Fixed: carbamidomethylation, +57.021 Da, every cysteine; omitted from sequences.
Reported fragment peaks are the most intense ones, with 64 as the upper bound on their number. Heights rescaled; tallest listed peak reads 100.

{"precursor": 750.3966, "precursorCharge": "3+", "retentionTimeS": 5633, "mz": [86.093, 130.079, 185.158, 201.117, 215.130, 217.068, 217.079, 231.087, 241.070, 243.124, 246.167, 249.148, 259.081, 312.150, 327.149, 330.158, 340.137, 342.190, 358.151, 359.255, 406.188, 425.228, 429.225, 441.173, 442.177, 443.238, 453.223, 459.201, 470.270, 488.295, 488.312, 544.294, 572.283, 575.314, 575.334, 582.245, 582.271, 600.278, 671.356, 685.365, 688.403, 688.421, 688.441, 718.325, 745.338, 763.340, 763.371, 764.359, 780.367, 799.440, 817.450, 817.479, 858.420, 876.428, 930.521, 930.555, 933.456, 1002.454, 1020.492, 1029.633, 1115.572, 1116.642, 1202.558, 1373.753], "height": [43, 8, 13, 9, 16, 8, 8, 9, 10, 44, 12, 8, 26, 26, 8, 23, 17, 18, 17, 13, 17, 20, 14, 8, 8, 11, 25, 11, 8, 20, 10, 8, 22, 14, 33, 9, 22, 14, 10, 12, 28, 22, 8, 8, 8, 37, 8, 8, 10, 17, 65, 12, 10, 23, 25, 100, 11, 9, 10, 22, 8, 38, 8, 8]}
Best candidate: EEVLEYIGSLSVLELSELVK (almost certain)
Modifications: none | Chemical formula: C102H169N21O35 | Monoisotopic mass: 2248.2090 Da | Matched intensity: 37% | Bond coverage: 12 of 19 | Source protein: Large ribosomal subunit protein bL12 (rplL, P55834) | Location: 6-25 | Measured neutral mass: 2248.168 Da | Order not shown by the fragments: E1-E5, E17-K20
Ions assigned:
imm L/I: 86.09
y4: 488.31
y5: 575.33
b5-H2O: 582.27
b5: 600.28
y6: 688.42
b6-H2O: 745.34
b6: 763.34
y7: 817.48
b7-H2O: 858.42
b7: 876.43
y8: 930.56
b8: 933.46
b9: 1020.49
y9: 1029.63
b10-H2O: 1115.57
y10: 1116.64

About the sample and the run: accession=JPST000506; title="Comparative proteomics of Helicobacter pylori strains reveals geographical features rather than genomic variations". Conditions of this sample: organism: Helicobacter pylori. The digest was prepared with trypsin.